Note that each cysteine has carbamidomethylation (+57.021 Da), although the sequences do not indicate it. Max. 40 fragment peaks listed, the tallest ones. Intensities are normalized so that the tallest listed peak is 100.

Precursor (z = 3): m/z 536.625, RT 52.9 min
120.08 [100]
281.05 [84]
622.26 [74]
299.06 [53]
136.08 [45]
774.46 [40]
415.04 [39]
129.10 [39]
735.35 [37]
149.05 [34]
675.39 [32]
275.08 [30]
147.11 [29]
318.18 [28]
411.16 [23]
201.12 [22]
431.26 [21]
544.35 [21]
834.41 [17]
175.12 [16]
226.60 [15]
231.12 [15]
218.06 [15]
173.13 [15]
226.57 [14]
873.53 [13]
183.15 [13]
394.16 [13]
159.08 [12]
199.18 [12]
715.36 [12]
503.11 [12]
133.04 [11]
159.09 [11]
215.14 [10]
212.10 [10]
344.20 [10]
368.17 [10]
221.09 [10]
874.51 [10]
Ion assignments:
mz,ion
147.11,y1+
318.18,y3+
431.26,y4+
544.35,y5+
675.39,y6+
774.46,y7+
873.53,y8+
411.16,b4+
622.26,b6+
735.35,b7+
368.17,b7++
834.41,b8+
129.10,y1-H2O+
344.20,int. VML
Top candidate: GHTDPNIVVMLIGNK
Estimated confidence: high
Elemental formula: C70H118N20O21S; Calculated monoisotopic mass: 1606.8501 Da; Bond coverage: 9 of 14; Protein match: Ras-related protein RABA1a (RABA1A, P28185); Location: 113-127; Neutral mass: 1606.853 Da; Residues the ladder does not order: G1-D4, P5-N6, G13-N14

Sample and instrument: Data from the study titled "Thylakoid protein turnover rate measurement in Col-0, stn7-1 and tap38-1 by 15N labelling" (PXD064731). The origin of the sample is Arabidopsis thaliana. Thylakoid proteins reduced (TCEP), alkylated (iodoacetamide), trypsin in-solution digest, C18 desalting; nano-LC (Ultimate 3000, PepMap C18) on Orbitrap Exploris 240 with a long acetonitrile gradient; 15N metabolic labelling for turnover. Sample details: strain: Col-0; genotype: wild type; treatment: 15N metabolic labelling. Protease used: trypsin. MS2 spectra: HCD, acquired on Orbitrap Exploris 240.